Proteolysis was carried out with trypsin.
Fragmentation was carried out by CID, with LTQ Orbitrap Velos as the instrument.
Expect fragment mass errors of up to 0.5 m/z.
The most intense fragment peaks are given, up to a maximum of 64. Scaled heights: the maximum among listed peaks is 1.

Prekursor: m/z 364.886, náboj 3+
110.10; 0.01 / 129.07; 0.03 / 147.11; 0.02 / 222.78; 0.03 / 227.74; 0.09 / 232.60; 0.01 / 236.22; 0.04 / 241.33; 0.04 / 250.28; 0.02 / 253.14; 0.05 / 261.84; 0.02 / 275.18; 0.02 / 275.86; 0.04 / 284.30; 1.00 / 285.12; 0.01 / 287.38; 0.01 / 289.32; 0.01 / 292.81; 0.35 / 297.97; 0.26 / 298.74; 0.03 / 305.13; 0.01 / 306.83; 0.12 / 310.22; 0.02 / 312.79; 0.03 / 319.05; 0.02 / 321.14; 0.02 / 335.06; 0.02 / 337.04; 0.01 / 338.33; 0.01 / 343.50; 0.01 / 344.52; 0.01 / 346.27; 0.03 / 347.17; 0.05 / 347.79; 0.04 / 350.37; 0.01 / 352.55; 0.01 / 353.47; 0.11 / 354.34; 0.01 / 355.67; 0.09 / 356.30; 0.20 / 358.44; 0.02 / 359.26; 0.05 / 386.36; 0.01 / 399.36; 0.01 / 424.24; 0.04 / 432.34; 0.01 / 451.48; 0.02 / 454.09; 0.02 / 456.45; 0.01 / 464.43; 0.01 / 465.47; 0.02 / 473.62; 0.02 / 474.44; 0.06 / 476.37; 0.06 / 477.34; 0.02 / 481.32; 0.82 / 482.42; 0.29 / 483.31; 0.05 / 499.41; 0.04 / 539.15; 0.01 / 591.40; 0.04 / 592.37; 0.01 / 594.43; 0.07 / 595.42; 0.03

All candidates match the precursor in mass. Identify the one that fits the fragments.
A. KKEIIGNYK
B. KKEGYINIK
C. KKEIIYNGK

The answer is A.

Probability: 99%
Ion assignments: y4 481.32, y4 isotope 482.42, y5++ or b5-H2O++ 297.97, b5++ 306.83, b4 499.41, y3 424.24, y2 310.22